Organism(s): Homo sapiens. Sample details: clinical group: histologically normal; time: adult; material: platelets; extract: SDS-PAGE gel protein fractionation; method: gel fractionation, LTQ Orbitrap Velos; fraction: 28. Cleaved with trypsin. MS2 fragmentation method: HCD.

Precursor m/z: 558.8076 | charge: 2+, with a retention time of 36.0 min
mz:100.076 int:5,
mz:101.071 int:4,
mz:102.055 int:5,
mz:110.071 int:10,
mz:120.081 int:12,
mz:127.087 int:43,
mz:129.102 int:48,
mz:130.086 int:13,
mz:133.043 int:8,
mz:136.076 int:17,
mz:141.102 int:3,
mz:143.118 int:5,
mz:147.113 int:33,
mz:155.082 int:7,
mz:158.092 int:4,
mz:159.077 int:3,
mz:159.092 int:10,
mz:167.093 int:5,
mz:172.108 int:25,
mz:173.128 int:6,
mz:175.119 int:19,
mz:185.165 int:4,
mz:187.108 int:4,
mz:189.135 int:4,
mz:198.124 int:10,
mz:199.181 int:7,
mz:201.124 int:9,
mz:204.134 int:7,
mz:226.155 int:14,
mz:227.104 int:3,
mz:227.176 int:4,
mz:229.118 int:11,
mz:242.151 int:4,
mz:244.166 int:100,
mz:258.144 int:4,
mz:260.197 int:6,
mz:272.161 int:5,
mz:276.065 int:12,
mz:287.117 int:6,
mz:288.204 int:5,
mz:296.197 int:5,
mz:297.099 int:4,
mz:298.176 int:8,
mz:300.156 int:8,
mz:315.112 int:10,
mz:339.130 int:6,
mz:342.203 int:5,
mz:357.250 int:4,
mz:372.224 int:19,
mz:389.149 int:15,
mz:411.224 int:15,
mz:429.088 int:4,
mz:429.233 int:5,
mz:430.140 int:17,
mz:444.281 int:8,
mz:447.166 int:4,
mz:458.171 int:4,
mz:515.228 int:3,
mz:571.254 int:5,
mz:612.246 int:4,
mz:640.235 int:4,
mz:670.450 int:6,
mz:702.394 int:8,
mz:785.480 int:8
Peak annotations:
147.113,y1 +K
244.166,y2 +P
357.250,y3 +I
444.281,y4 +S
670.450,y6 +LI
785.480,y7 +D
172.108,b1 +[+43.0058]-K
447.166,b3 +C[+57.0215]D
129.102,y1-H2O
130.086,y1-NH3
226.155,y2-H2O
315.112,b2-NH3
430.140,b3-NH3
298.176,int SIP
342.203,int DLI
389.149,int C[+57.0215]DL
429.233,int DLIS
133.043,imm C(cam)
Likeliest peptide: [+43.0058]-KC[+57.0215]DLISIPK (99%)
Mods: carbamylation on the N-terminus and carbamidomethylation on C2
Formula: C48H85N13O15S
Precursor error: -0.2 ppm
Matched intensity: 48%
Species: Homo sapiens
Measured neutral mass: 1115.601 Da